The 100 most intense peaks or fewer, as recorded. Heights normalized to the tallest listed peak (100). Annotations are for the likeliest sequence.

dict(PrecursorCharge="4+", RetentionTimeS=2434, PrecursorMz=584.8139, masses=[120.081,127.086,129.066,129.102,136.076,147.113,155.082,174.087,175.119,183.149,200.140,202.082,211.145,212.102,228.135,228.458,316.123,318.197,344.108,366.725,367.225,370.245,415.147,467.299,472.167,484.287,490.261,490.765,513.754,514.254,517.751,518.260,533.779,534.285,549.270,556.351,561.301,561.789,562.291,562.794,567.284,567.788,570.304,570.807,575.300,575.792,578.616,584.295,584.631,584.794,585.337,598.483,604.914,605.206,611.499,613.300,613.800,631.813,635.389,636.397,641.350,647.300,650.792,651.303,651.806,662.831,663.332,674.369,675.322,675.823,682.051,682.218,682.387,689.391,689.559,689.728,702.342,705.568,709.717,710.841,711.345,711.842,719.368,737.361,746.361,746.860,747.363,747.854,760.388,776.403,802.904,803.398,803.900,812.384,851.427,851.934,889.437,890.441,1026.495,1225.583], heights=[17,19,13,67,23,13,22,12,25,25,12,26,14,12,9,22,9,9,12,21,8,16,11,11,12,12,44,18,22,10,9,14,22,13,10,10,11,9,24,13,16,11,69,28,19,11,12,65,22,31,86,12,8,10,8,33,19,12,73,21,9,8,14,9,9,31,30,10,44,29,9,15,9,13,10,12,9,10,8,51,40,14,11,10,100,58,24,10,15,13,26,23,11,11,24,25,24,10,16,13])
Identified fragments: 175.119 = y(1) | 316.123 = int NSN | 318.197 = b(7)²⁺ | 366.725 = b(8)²⁺ | 367.225 = b(8)²⁺+i | 370.245 = b(4) | 467.299 = b(5) | 517.751 = y(9)²⁺ | 567.284 = y(10)²⁺ | 567.788 = y(10)²⁺+i | 631.813 = y(11)²⁺ | 635.389 = b(7) | 636.397 = b(7)+i | 675.322 = y(12)²⁺ | 675.823 = y(12)²⁺+i | 710.841 = y(13)²⁺ | 711.345 = y(13)²⁺+i | 711.842 = y(13)²⁺+2i | 737.361 = y(14)-H2O²⁺ | 746.361 = y(14)²⁺ | 746.860 = y(14)²⁺+i | 747.363 = y(14)²⁺+2i | 802.904 = y(15)²⁺ | 803.398 = y(15)²⁺+i | 803.900 = y(15)²⁺+2i | 851.427 = y(16)²⁺ | 851.934 = y(16)²⁺+i
Sequence: GLKAPPAPLAASEVTNSNSAERR - secure, 99%
Mods: none | Precursor mass error: +0.9 ppm | Intensity explained: 35% | Bond coverage: 11 of 22 | From protein: Inner nuclear membrane protein Man1 (LEMD3, Q9Y2U8)

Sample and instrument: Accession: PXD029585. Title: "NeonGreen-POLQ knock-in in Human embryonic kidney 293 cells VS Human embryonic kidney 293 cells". Sample: Homo sapiens. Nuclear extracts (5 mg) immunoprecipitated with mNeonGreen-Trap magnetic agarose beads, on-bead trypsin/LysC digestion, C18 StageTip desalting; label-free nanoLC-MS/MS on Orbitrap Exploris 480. Recorded for this sample: strain: HEK-293T; material: nuclear extract; extract: mNeonGreen-Trap immunoprecipitation. The protease used was trypsin. Fragmentation by HCD; spectra measured on Orbitrap Exploris 480.